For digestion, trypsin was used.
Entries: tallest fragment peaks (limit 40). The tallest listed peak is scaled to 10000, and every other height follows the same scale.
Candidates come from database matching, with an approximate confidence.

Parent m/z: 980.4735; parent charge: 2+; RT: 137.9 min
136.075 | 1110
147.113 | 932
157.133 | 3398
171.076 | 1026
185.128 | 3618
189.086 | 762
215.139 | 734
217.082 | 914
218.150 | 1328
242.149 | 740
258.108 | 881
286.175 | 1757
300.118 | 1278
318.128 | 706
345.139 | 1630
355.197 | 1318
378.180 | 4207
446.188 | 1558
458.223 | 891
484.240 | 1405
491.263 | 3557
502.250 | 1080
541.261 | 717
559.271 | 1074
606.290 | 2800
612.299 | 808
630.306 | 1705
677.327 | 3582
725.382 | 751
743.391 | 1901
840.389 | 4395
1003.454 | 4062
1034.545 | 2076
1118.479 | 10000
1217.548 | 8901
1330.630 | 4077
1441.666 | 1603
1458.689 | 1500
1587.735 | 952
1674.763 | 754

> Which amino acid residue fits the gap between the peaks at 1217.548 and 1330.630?
With a residue mass of 113.084, leucine or isoleucine (L/I) matches the gap of 113.082.

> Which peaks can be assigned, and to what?
136.075 -> Y immonium, 147.113 -> y1, 157.133 -> a2, 171.076 -> internal TS-H2O, 185.128 -> b2, 189.086 -> internal TS, 215.139 -> internal IT, 217.082 -> internal SE, 218.150 -> y2, 242.149 -> internal QL, 258.108 -> internal EQ, 286.175 -> b3, 300.118 -> internal TSE-H2O, 318.128 -> internal TSE, 345.139 -> internal SEQ, 355.197 -> b4-H2O, 378.180 -> y3, 446.188 -> internal TSEQ, 458.223 -> internal SEQL, 484.240 -> b5-H2O, 491.263 -> y4, 502.250 -> b5, 606.290 -> y5, 612.299 -> b6-H2O, 630.306 -> b6, 677.327 -> y6, 725.382 -> b7-H2O, 743.391 -> b7, 840.389 -> y7, 1003.454 -> y8, 1118.479 -> y9, 1217.548 -> y10, 1330.630 -> y11, 1441.666 -> y12-NH3, 1458.689 -> y12, 1587.735 -> y13, 1674.763 -> y14

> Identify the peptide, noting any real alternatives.
AITSEQLVDYYADLC(+57.02)AK [very strong]

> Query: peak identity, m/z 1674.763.
The peak at m/z 1674.763 is y14: the last 14 residues (SEQLVDYYADLCAK), charge 1+.

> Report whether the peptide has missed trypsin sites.
None present.

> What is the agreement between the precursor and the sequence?
Theory gives m/z 980.4720; the error is then +1.5 ppm.

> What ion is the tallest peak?
m/z 1118.479 is identified as y9, representing the last 9 residues (DYYADLCAK), charge 1+.